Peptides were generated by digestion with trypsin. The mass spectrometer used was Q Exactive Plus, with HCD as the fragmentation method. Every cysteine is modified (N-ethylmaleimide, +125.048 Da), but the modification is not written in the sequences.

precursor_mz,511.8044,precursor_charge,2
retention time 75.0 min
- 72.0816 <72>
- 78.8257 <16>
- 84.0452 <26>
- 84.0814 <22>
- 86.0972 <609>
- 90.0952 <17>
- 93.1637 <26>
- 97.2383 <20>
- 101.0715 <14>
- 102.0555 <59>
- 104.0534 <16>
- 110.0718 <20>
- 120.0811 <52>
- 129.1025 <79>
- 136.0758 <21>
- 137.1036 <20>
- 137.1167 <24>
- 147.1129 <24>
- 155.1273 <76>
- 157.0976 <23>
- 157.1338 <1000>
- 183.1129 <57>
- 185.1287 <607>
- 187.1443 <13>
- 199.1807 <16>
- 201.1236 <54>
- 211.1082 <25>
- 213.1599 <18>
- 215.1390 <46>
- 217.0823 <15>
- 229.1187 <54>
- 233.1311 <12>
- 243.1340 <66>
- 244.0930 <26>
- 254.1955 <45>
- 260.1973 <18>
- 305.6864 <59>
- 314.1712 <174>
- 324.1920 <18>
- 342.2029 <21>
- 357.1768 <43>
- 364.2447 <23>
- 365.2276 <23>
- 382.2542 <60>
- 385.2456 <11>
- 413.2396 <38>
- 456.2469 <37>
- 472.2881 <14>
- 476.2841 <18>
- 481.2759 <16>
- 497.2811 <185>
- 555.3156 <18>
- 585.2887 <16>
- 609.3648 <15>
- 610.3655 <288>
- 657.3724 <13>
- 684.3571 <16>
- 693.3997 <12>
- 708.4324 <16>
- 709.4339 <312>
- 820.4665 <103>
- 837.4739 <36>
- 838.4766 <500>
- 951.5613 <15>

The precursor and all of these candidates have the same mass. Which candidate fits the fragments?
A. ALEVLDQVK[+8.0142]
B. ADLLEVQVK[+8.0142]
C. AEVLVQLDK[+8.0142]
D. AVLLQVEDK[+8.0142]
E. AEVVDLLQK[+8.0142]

Best fit: A
Matched b and y ions stand at 13 for A, 8 for B, 6 for C, 3 for D and 3 for E.

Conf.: 99%
Identified fragments: 157.1338 a2, 86.0972 imm. L/I, 185.1287 b2, 838.4766 y7, 709.4339 y6, 610.3655 y5, 497.2811 y4, 314.1712 b3, 820.4665 y7-H2O, 155.1273 y1, 72.0816 imm. V, 243.1340 LE internal, 382.2542 y3, 102.0555 imm. E, 305.6864 y5++, 201.1236 EV-CO internal, 229.1187 EV internal, 215.1390 LE-CO internal, 254.1955 y2, 357.1768 LDQ internal, 413.2396 b4, 456.2469 VLDQ internal, 84.0452 imm. E-H2O, 244.0930 DQ internal, 211.1082 EV-H2O internal, 137.1167 y1-H2O, 364.2447 y3-H2O, 365.2276 y3-NH3, 342.2029 LEV internal, 476.2841 y8++, 213.1599 VL internal, 324.1920 LEV-H2O internal, 951.5613 y8, 101.0715 imm. Q, 385.2456 a4